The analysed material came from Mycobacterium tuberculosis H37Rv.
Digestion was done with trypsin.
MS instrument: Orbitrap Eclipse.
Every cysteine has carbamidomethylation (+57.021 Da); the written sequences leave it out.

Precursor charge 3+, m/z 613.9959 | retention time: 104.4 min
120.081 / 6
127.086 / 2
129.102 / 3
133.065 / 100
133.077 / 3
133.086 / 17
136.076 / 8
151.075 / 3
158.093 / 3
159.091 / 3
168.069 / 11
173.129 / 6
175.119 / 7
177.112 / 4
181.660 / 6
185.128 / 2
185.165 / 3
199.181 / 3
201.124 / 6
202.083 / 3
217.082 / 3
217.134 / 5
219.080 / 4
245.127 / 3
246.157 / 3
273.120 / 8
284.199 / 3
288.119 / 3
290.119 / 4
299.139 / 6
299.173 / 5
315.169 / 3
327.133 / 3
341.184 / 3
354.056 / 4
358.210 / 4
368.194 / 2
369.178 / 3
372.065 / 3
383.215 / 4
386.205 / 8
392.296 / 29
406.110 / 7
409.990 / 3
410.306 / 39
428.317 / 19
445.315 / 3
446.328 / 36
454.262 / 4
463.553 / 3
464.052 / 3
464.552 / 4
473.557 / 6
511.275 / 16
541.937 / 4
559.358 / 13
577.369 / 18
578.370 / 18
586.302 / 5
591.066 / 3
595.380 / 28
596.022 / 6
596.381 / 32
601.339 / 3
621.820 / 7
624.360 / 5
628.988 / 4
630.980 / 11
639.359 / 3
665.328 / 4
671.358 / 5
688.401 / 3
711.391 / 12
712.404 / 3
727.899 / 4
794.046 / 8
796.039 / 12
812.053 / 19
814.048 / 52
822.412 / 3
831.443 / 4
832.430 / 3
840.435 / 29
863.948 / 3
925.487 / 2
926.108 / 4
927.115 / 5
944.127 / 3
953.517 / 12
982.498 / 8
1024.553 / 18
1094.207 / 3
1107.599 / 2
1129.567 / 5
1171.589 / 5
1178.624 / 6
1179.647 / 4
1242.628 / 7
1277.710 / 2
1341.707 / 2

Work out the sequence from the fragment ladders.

In neutral form, the 3+ precursor at m/z 613.9959 has a mass of 1838.966 Da.

y ladder from the C-terminus, baseline water + proton = 19.018:
y1 175.119: +156.101 = R
y2 246.157: +71.038 = A
y3 383.215: +137.058 = H
y? 511.275: +128.060 = a gap that may be Q, or A + G (this step gives no order)
y? 624.360: +113.085 = L/I
y? 711.391: +87.031 = S
y? 840.435: +129.044 = E
y? 953.517: +113.082 = L/I
y? 1024.553: +71.036 = A
y? 1171.589: +147.036 = M(+15.99)
y? 1242.628: +71.039 = A
y? 1341.707: +99.079 = V
Subtracting the last y ion from MH+: 498.27 = a gap that this step does not resolve

Starting from a proton (1.007), the b series reads from the N-terminus:
b2 201.124: +200.117 = a gap that may be L/I + S, or T + V (this step gives no order)
b3 315.169: +114.045 = N
b4 386.205: +71.036 = A

Across the two ladders, b 386.205 to the complement of y 1341.707: 113.07 = L/I

These steps get as far as [gap 200.117]NALVAM[Oxidation]ALESL[gap 128.060]HAR, leaving the gaps open. I and L are not distinguished.

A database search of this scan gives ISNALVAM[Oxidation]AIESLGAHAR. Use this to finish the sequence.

IS weighs 200.116, for the gap of 200.117.
GA weighs 128.059, for the gap of 128.060.
Its calculated mass is 1838.967 Da, and the precursor gives 1838.966.

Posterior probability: 99%
Fragment matches:
ion	m/z
y1+	175.12
y2+	246.16
y3+	383.22
y5+	511.28
y6+	624.36
y7+	711.39
y8+	840.44
y9+	953.52
y10+	1024.55
y11+	1171.59
y11++	586.30
y12+	1242.63
y12++	621.82
y13+	1341.71
y13++	671.36
y14++	727.90
y17++	863.95
b2+	201.12
b3+	315.17
b4+	386.21
y1-NH3+	158.09
y8-H2O+	822.41
y11-CH4SO+	1107.60
y12-CH4SO+	1178.62
b4-H2O+	368.19
b4-NH3+	369.18
a2+	173.13
a4+	358.21
int(SNA)	273.12
int(ALV)	284.20
int(AM[Oxidation]A)	290.12
int(NAL)	299.17